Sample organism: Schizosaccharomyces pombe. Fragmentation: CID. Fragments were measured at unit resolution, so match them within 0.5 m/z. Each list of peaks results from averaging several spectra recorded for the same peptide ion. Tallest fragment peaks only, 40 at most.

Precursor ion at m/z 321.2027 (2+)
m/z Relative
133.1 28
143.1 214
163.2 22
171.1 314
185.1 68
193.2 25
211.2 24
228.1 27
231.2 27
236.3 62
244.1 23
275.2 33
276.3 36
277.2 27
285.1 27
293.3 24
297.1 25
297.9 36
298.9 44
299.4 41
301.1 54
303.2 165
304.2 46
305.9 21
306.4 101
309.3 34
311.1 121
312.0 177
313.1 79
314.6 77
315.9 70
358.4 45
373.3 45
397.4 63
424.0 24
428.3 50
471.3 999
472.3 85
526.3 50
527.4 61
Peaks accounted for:
143.1  a(2)
171.1  b(2)
228.1  b(3)
244.1  y(2)
301.1  y(3)
312.0  precursor-H2O++
471.3  y(5)
472.3  y(5) M+1
Top hit: GIGIGPK
Estimated confidence: favoured